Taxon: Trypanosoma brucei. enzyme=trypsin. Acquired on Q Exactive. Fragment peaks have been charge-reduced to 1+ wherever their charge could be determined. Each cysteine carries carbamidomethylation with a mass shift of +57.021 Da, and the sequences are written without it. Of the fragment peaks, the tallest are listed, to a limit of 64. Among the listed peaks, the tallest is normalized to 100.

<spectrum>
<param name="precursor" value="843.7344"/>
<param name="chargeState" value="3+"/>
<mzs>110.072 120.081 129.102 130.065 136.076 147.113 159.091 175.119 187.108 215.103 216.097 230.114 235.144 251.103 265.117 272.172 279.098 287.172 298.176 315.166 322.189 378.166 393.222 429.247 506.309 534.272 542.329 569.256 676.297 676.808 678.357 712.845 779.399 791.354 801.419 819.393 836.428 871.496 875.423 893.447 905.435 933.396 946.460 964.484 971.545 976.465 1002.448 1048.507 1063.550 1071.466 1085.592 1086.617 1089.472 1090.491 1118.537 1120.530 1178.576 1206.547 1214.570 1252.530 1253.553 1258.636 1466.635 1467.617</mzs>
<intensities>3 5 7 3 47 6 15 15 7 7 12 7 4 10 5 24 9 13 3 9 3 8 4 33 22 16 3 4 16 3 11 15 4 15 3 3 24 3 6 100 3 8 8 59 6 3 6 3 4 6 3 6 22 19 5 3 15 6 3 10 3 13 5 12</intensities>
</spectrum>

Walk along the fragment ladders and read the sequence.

Precursor m/z 843.7344 at 3+ works out to 2528.181 Da neutral mass.

With water plus a proton (19.018) as the starting point, the y ladder from the C-terminus reads:
y1 175.119: +156.101 = R
y2 322.189: +147.070 = F
y3 393.222: +71.033 = A
y4 506.309: +113.087 = L/I
y6 678.357: +172.048 = a gap consistent with D + G
y7 779.399: +101.042 = T
y8 836.428: +57.029 = G
y9 893.447: +57.019 = G
y10 964.484: +71.037 = A
y11 1063.550: +99.066 = V
y12 1178.576: +115.026 = D
From the final y ion to the whole peptide (MH+): 1350.61 = a gap that this step does not resolve

b ladder as read from the N-terminus, with a proton (1.007) as the base:
b2 279.098: +278.091 = a gap consistent with D + Y, or F + M, or M + M(+15.99)
b3 378.166: +99.068 = V
b4 534.272: +156.106 = R
b6 791.354: +257.082 = a gap consistent with C(+57.02) + P, or E + Q
b? 1002.448: +211.094 = a gap consistent with N + P
b? 1089.472: +87.024 = S
b? 1252.530: +163.058 = Y
b? 1466.635: +214.105 = a gap consistent with D + V

Joining the ladders at b 1252.530 and y 1178.576: 99.09 = V

Putting the steps together: (278.091 Da)VR(257.082 Da)(211.094 Da)SYVDVAGGT(172.048 Da)LAFR. This is not a full sequence. Leu and Ile weigh the same, so both are written L.

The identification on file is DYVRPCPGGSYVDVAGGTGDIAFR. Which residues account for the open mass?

- DY: calculated 278.090, observed 278.091
- PC(cam): calculated 257.083, observed 257.082
- PGG: calculated 211.096, observed 211.094
- GD: calculated 172.048, observed 172.048
Whole peptide: calculated 2528.175 Da, measured 2528.181.

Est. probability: 99%
Fragment matches: y9 at 893.447, y10 at 964.484, imm Y at 136.076, y8 at 836.428, y4 at 506.309, b10 at 1089.472, b4 at 534.272, b12++ at 676.297, y12 at 1178.576, y1 at 175.119, b6 at 791.354, GGT internal at 216.097, y6 at 678.357, b11 at 1252.530, a2 at 251.103, b2 at 279.098, b3 at 378.166, y10-H2O at 946.460, VD-CO internal at 187.108, VD internal at 215.103, b9 at 1002.448, y9-H2O at 875.423, b10-H2O at 1071.466, imm F at 120.081, b13 at 1466.635, y3 at 393.222, y7 at 779.399, y11 at 1063.550, y2 at 322.189, y8-NH3 at 819.393